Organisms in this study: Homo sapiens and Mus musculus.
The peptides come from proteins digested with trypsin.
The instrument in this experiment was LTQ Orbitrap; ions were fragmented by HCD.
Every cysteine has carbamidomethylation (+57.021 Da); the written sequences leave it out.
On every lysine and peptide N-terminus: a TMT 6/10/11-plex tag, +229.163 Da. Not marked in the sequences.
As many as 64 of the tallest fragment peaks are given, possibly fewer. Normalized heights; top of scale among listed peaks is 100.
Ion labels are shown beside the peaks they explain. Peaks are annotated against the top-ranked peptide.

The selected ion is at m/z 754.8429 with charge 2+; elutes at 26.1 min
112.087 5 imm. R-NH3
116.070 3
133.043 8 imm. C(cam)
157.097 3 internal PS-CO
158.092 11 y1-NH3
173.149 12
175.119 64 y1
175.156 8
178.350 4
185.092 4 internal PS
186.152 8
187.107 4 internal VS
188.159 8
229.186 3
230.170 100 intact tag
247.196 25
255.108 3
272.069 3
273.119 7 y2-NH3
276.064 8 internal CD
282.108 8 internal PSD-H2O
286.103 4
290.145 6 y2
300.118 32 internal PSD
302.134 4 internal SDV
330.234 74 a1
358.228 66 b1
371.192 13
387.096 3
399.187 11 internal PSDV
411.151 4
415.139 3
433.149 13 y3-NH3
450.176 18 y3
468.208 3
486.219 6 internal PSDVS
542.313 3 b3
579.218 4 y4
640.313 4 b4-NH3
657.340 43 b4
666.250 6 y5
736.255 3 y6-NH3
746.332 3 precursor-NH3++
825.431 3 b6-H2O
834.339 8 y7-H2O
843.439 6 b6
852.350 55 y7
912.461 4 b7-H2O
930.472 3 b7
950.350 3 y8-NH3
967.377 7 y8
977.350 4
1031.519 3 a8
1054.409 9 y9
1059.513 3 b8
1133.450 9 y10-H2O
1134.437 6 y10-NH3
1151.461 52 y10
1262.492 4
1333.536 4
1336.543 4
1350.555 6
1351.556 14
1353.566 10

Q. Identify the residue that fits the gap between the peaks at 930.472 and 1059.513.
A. The interval measures 129.041 and matches glutamate (E), residue mass 129.043.

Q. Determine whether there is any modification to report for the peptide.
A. No.

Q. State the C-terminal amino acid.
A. Arginine, symbol R.

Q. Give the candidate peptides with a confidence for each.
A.
* QPSDVSSECDR | 0.99

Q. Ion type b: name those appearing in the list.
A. b1, b3, b4, b6, b7 and b8.

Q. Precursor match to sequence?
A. The calculated m/z equals 754.8461; accordingly, the error equals -4.2 ppm.

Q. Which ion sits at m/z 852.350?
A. The ion at m/z 852.350 is y7, corresponding to the last 7 residues (VSSECDR), charge 1+.